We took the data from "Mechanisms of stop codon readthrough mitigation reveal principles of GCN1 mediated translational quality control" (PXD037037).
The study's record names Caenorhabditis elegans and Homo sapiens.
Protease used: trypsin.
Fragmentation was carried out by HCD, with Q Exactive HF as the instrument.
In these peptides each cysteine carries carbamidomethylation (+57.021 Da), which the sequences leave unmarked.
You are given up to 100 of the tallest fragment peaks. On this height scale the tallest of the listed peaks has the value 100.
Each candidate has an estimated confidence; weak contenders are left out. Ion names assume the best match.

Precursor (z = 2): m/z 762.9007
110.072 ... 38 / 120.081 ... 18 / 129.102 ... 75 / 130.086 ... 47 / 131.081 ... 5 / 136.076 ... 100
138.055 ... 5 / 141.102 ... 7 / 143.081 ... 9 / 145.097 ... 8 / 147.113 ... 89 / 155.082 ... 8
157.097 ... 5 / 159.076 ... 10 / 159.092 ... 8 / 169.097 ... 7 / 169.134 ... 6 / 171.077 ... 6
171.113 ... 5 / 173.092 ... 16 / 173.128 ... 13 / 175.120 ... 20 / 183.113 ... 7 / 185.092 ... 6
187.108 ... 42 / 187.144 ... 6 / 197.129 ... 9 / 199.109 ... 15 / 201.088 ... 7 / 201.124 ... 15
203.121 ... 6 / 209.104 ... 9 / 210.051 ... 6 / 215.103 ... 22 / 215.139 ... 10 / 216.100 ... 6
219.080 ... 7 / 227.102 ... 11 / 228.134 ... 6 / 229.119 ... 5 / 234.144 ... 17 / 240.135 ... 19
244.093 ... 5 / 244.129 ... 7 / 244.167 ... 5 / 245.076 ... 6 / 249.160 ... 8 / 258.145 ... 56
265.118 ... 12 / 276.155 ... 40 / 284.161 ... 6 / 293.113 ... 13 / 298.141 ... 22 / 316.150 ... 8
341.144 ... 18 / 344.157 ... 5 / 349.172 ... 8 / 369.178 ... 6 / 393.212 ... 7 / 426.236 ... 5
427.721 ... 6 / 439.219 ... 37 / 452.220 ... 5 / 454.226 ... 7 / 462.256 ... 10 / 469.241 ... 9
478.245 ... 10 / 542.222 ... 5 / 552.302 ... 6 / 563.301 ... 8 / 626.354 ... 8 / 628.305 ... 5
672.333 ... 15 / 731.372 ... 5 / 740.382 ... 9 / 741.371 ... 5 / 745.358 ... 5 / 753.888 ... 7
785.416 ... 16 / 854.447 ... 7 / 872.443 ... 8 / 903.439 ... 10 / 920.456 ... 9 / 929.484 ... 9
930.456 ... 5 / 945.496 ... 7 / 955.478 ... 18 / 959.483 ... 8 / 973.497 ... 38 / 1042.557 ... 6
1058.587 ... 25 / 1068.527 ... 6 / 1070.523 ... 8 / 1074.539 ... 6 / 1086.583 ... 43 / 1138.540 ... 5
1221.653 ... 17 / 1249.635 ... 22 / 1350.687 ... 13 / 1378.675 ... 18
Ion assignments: 147.113 y1 +K | 276.155 y2 +E | 439.219 y3 +Y | 552.302 y4 +L | 740.382 y6 +ST | 626.354 y10++ | 159.076 b2 +SA | 672.333 b6 | 785.416 b7 +I | 393.212 b7++ | 872.443 b8 +S | 973.497 b9 +T | 1086.583 b10 +L | 1249.635 b11 +Y | 1378.675 b12 +E | 129.102 y1-H2O | 130.086 y1-NH3 | 258.145 y2-H2O | 542.222 b5-NH3 | 427.721 b8-H2O++ | 955.478 b9-H2O | 478.245 b9-H2O++ | 131.081 a2 | 945.496 a9 | 1058.587 a10 | 1221.653 a11 | 1350.687 a12 | 753.888 p-H2O++ | 173.128 IS-CO internal | 183.113 IS-H2O internal | 187.144 TL-CO internal | 197.129 TL-H2O internal | 201.124 IS internal | 215.139 TL internal | 265.118 YE-CO internal | 293.113 YE internal | 136.076 Y immonium
First choice: SADREIISTLYEK [99%]
Modified residues: none
Elemental formula: C66H109N17O24
Calculated monoisotopic mass: 1523.7831 Da
Precursor error: +2.4 ppm
Share of listed intensity explained: 58%
Cleavages seen: 9 of 12
From protein: Hydroxyacid-oxoacid transhydrogenase, mitochondrial (hphd-1, Q9U2M4)
Organism: Caenorhabditis elegans
Measured neutral mass: 1523.787 Da
Order not fixed by the main ion series: S1-A2, R4-I6